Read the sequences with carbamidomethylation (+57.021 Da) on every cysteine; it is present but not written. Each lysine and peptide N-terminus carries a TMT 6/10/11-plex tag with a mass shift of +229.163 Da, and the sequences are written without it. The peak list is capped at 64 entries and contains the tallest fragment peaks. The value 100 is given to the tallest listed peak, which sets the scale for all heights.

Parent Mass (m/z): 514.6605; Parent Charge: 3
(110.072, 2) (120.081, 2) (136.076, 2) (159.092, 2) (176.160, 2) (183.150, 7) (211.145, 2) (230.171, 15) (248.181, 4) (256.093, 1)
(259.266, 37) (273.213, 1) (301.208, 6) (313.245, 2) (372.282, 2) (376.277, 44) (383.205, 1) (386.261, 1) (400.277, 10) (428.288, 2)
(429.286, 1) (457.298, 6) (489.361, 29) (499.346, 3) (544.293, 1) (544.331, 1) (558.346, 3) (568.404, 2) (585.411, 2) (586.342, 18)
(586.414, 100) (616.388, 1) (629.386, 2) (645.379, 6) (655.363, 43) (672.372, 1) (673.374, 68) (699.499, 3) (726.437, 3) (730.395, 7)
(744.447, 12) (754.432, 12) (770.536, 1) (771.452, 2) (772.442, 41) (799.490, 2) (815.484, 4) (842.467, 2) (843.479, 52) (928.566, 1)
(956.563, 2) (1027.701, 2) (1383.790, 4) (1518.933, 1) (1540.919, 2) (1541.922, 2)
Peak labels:
- y1, 376.277
- y2, 489.361
- y3, 586.414
- y4, 699.499
- y5, 770.536
- b1, 301.208
- b2, 400.277
- b3, 457.298
- b4, 586.342
- b5, 673.374
- b6, 772.442
- b7, 843.479
- b8, 956.563
- y3-H2O, 568.404
- b5-H2O, 655.363
- b6-H2O, 754.432
- a1, 273.213
- a2, 372.282
- a4, 558.346
- a5, 645.379
- a6, 744.447
- a7, 815.484
- a8, 928.566
- int(IP-CO), 183.150
- int(IP), 211.145
- whole tag, 230.171
Likeliest peptide: AVGESVAIPLK
Est. probability: 0.99
Molecular formula: C65[13C]8H126N14[15N]2O19
Mass error: +0.2 ppm
Explained intensity: 84%
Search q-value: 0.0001
Protein: UDP-glucose 4-epimerase (galE, P55180)
Residues: 85-95
Observed mass: 1540.960 Da
Residues the ladder does not order: none

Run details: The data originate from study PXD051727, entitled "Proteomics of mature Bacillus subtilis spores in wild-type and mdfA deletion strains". Sample source (organism): Bacillus subtilis PY79. Conditions of this sample: strain: PY79; material: mature spores; extract: high pH reversed-phase peptide fraction; fraction: 5. The sample was digested using trypsin. Run on Orbitrap Fusion.